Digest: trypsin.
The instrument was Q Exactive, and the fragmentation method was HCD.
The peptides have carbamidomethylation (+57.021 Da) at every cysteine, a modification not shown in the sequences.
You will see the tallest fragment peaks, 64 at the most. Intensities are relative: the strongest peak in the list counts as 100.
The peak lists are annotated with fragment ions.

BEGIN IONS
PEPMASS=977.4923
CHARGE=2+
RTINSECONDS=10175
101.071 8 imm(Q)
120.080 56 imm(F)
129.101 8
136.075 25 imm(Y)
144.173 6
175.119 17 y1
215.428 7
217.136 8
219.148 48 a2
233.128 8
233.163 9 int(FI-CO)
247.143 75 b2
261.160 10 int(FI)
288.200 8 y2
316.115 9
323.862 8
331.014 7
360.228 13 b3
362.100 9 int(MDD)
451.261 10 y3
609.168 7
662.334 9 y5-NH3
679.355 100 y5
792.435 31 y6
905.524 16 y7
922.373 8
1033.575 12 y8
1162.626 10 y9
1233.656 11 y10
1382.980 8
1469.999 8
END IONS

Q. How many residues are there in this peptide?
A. 16 residues in total.

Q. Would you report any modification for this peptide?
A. Nope.

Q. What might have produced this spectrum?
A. {"VFIMDDAEQLLPMYLR": "99%"}

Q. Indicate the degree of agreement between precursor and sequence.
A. theoretical_mz=977.4943; error=-2.0 ppm.

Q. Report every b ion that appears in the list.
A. b2 and b3.